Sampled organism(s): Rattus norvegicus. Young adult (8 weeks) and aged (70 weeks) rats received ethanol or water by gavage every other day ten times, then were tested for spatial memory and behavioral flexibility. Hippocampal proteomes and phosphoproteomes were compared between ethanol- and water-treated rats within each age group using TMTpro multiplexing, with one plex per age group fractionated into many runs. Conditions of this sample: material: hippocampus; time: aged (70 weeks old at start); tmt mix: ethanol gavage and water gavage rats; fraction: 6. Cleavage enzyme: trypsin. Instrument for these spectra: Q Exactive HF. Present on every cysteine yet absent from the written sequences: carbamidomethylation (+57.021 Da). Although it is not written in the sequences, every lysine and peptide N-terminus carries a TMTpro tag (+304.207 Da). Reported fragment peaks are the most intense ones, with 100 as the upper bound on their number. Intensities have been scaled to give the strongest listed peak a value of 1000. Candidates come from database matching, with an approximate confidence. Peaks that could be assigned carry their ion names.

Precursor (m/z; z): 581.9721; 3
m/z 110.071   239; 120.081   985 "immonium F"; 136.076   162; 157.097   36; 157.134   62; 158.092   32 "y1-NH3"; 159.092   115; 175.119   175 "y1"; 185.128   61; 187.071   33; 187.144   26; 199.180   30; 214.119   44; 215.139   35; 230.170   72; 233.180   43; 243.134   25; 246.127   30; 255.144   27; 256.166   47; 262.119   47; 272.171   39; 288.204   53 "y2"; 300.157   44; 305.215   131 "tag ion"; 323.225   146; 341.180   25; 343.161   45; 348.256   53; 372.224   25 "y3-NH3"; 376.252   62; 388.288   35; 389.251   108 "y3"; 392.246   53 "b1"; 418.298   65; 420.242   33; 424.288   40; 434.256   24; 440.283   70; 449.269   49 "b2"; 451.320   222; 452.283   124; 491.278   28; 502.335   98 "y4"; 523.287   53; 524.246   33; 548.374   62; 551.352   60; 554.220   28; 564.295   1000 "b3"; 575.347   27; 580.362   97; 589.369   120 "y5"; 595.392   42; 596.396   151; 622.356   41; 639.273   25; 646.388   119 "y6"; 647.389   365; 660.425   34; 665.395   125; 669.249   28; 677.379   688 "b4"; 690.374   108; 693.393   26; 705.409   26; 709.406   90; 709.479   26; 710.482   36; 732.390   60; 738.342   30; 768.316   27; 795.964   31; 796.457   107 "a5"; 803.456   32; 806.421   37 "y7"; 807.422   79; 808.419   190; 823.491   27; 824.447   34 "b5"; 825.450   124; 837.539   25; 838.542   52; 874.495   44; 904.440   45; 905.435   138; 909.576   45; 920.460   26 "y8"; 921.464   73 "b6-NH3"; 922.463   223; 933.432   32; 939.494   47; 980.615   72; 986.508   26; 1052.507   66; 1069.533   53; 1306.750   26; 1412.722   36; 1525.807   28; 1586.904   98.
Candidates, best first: {"SGDLFNCGSLTIR": 0.99}
PTMs: only the fixed ones; Formula: C68[13C]7H123N19[15N]2O24S; Precursor mass error: -0.1 ppm; Explained intensity: 42%; Cleavages seen: 12 of 12; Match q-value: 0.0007; Organism: Rattus norvegicus; Observed mass: 1742.894 Da